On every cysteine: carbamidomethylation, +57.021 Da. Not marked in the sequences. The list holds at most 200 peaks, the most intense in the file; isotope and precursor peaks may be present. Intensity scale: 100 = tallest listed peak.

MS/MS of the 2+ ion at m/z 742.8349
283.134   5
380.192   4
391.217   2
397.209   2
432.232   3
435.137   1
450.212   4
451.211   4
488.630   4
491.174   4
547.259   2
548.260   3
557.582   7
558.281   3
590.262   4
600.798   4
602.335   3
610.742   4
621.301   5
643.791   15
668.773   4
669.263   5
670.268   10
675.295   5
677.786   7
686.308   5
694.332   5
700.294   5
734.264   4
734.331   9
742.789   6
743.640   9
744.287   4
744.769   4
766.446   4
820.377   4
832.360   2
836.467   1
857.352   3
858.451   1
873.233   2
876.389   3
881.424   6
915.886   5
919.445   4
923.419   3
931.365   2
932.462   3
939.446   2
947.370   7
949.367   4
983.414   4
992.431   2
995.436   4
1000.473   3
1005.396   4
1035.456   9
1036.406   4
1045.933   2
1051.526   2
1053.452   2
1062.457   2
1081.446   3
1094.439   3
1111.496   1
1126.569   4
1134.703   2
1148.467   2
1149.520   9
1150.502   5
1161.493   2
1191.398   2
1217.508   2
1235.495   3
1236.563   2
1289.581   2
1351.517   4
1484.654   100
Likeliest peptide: PTHNNTSWDWAR
Match confidence: 99%
Modifications: none | Calculated mass: 1483.6593 Da | Mass error: -2.7 ppm | Matched intensity: 15% | Backbone bonds with an ion: 6 of 11 | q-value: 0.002 | Protein match: Alpha-mannosidase 2C1 (Man2c1, Q91W89) | Organism: Mus musculus | Precursor neutral mass: 1483.655 Da
Fragment assignments:
y3: 432.232
y4: 547.259
y6: 820.377
y8: 1035.456
y9: 1149.520
y10^2: 643.791
b4: 450.212
b9: 1053.452
b9-NH3: 1036.406
prec-NH3^2: 734.331

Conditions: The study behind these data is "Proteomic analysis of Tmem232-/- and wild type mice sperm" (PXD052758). This sample is of Mus musculus origin. Protease used: trypsin. Run on timsTOF Pro. Fragment peaks have been charge-reduced to 1+ wherever their charge could be determined.